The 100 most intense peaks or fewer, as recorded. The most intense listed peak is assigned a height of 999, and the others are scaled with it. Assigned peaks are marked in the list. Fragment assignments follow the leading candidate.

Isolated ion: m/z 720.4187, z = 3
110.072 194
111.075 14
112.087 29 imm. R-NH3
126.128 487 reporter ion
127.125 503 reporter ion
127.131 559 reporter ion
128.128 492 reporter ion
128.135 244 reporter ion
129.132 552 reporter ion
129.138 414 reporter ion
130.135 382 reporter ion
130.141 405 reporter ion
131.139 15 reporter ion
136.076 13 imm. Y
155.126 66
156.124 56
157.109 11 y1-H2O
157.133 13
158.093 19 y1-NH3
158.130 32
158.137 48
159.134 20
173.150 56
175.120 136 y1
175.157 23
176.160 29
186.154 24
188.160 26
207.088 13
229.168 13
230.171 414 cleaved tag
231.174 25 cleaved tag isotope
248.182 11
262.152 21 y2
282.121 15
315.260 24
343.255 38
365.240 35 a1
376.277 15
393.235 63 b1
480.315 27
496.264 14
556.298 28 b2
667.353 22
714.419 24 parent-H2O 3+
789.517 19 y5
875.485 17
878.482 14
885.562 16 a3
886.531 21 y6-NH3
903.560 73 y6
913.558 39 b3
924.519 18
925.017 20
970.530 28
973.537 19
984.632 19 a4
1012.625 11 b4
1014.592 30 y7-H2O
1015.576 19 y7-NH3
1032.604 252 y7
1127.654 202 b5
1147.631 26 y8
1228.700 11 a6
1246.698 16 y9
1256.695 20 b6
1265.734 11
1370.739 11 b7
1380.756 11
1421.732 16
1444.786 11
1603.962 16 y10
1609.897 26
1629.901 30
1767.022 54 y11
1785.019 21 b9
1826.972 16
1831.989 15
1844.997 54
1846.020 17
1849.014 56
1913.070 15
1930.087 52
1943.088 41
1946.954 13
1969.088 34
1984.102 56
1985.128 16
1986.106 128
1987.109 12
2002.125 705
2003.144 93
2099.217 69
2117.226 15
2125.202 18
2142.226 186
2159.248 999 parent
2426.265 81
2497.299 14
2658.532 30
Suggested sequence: [TMT6plex]-YYK[TMT6plex]VDENGK[TMT6plex]ISR
Probability: 99%
Calculated monoisotopic mass: 2158.2355 Da
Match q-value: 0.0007
Protein: Ubiquitin-ribosomal protein eS31 fusion protein (RPS27A, P62979)
Residues the ladder does not order: G8-K9

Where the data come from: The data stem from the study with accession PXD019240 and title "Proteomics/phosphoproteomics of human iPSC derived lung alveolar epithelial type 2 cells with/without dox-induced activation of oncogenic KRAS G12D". Species: Homo sapiens. Recorded for this sample: strain: iPSC line with NKX2-1 GFP and SFTPC tdTomato reporters; material: iPSC-derived alveolar epithelial type 2 cells; genotype: doxycycline-inducible KRAS G12D in AAVS1; extract: whole proteome; tmt mix: doxycycline vs vehicle. Protein cleavage by trypsin. Spectra from Q Exactive HF-X. Fragment peaks have been charge-reduced to 1+ wherever their charge could be determined.